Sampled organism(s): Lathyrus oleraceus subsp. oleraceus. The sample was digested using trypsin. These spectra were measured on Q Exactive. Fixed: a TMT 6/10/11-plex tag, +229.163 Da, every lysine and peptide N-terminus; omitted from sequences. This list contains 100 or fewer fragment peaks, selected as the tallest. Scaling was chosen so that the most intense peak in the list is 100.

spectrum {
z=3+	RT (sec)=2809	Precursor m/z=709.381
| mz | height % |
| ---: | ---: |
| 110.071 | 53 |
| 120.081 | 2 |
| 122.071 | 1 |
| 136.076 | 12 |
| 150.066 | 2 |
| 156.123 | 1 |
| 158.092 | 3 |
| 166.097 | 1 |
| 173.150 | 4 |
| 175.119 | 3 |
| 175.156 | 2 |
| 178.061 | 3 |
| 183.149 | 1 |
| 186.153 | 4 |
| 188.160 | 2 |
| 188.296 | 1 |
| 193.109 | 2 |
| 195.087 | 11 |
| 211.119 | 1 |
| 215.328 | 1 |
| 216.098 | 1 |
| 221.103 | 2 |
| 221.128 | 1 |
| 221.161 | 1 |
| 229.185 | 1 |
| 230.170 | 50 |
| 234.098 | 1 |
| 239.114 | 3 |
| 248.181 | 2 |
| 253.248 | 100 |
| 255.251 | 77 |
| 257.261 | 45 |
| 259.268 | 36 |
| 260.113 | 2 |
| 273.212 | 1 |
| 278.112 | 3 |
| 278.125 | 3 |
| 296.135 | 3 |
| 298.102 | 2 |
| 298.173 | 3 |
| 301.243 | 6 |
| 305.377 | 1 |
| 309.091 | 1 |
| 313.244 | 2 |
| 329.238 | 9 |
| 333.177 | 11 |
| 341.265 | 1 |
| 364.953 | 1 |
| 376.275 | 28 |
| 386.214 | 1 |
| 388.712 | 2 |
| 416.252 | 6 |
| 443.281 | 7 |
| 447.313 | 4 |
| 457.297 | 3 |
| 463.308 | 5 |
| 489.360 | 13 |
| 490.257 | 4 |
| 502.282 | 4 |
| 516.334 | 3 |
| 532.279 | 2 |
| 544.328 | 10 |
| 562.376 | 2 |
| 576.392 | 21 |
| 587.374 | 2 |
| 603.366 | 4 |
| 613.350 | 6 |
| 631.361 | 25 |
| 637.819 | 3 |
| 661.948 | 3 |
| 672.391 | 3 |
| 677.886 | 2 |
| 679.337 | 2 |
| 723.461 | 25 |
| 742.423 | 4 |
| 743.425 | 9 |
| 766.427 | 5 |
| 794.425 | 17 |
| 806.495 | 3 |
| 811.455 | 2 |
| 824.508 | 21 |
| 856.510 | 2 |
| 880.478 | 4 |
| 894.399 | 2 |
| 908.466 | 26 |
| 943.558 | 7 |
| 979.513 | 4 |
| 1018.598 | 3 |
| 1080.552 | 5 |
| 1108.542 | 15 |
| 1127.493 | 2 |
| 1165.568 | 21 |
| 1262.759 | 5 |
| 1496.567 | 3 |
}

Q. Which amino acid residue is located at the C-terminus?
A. Residue: lysine (K).

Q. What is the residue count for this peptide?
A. Its length is 15 residues.

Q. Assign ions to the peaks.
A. 376.275 y1 +K; 489.360 y2 +L; 576.392 y3 +S; 723.461 y4 +F; 824.508 y5 +T; 1018.598 y7 +GH; 329.238 b1 +V; 443.281 b2 +N; 544.328 b3 +T; 631.361 b4 +S; 794.425 b5 +Y; 908.466 b6 +N; 979.513 b7 +A; 1108.542 b8 +E; 1165.568 b9 +G; 806.495 y5-H2O; 943.558 y6-H2O; 613.350 b4-H2O; 301.243 a1; 516.334 a3; 603.366 a4; 766.427 a5; 880.478 a6; 1080.552 a8; 195.087 GH internal; 211.119 HT-CO internal; 216.098 NT internal; 221.103 HT-H2O internal; 239.114 HT internal; 278.112 YN internal; 278.125 GHT-H2O internal; 296.135 GHT internal; 110.071 Imm-H; 120.081 Imm-F; 136.076 Imm-Y; 230.170 intact tag

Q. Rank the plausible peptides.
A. VNTSYNAEGHTFSLK, probability 0.99